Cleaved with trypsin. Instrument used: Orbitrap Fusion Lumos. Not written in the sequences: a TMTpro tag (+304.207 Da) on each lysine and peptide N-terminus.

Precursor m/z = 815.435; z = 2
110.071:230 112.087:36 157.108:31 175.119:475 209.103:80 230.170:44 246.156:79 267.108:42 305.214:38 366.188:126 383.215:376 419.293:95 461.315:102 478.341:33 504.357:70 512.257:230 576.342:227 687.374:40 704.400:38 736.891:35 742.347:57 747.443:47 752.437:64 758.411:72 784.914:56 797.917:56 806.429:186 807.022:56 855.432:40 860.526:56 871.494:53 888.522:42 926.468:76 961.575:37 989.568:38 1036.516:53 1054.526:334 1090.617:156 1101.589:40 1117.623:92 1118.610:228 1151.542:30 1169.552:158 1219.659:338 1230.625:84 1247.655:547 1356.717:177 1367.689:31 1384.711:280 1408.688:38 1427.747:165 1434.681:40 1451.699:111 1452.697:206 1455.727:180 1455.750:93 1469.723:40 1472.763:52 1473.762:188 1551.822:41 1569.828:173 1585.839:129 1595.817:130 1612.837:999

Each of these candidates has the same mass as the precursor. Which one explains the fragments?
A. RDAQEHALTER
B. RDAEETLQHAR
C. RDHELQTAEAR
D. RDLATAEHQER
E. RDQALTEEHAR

Candidate E.

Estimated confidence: 0.99
Peaks accounted for: y1 at 175.12, y2 at 246.16, y3 at 383.22, y4 at 512.26, y6 at 742.35, y7 at 855.43, y8 at 926.47, y9 at 1054.53, y10 at 1169.55, b1 at 461.32, b2 at 576.34, b3 at 704.40, b5 at 888.52, b6 at 989.57, b7 at 1118.61, b8 at 1247.66, b9 at 1384.71, b10 at 1455.75, y1-H2O at 157.11, y3-NH3 at 366.19, y9-H2O at 1036.52, y10-H2O at 1151.54, b3-NH3 at 687.37, b4-NH3 at 758.41, b5-NH3 at 871.49, b7-NH3 at 1101.59, b8-NH3 at 1230.63, b9-NH3 at 1367.69, a5 at 860.53, a6 at 961.58, a7 at 1090.62, a8 at 1219.66, a9 at 1356.72, a10 at 1427.75, parent-H2O^2+ at 806.43, internal HA at 209.10, internal EH at 267.11, imm. H at 110.07, imm. R-NH3 at 112.09, whole tag at 305.21